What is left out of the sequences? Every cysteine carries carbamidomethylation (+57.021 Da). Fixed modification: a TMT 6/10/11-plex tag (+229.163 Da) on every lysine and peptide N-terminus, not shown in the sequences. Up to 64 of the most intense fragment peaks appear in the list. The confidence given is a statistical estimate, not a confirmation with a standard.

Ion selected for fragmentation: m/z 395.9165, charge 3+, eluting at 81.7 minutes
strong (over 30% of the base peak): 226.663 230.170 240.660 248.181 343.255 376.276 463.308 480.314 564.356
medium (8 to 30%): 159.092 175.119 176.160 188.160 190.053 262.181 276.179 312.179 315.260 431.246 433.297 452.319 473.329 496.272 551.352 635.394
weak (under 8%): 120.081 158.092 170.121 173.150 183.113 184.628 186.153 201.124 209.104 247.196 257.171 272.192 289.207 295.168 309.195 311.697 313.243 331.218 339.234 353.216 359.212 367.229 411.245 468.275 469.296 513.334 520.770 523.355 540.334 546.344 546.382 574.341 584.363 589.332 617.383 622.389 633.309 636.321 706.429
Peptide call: LHAATSK
Confidence in the match: firm, 99%
Modifications: only the fixed ones | Elemental formula: C47[13C]8H94N12[15N]2O14 | Mass error: -0.5 ppm | Share of listed intensity explained: 63% | Backbone bonds with an ion: 6 of 6 | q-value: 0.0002 | Protein match: V-type proton ATPase subunit C 1 (ATP6V1C1, P21283) | Residues: 22-28 | Organism: Homo sapiens | Measured neutral mass: 1184.728 Da | Residues the ladder does not order: none
Fragment annotation: 209.10 is HA internal, 230.17 is intact tag, 240.66 is b2++, 276.18 is b3++, 309.20 is y4-H2O++, 311.70 is b4++, 315.26 is a1, 343.26 is b1, 353.22 is b5-H2O++, 376.28 is y1, 452.32 is a2, 463.31 is y2, 480.31 is b2, 523.36 is a3, 546.34 is y3-H2O, 551.35 is b3, 564.36 is y3, 617.38 is y4-H2O, 622.39 is b4, 635.39 is y4, 706.43 is y5

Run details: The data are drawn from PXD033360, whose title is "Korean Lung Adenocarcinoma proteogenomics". Species of origin: Homo sapiens. Sample conditions: material: lung tissue; clinical group: never-smoker lung adenocarcinoma without EGFR or ALK alteration; extract: tryptic peptides, high-pH reversed-phase fraction, global proteome; fraction: 16. The digesting enzyme was trypsin. Setup: Q Exactive, HCD.